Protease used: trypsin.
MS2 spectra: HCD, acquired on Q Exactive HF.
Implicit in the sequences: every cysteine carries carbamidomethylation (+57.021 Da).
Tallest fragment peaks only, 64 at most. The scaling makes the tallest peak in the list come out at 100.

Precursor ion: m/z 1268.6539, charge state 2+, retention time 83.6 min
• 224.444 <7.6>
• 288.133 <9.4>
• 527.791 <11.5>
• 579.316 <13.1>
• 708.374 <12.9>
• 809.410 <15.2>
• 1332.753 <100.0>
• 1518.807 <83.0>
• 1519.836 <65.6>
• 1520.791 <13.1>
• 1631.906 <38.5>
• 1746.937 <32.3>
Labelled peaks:
579.316 y5
708.374 y6
809.410 y7
1332.753 y12
1518.807 y14
1631.906 y15
1746.937 y16
288.133 b2
Peptide matches:
  WTSQSSLDLGEPLSLITESVFAR, 90%
Molecular formula: C113H178N28O38 | Calculated mass: 2535.2857 Da | Precursor mass error: +3.0 ppm | Matched intensity: 76% | Cleavages seen: 8 of 22 | Order not shown by the fragments: W1-T2, S3-L7, G10-E11, P12-I16, S19-R23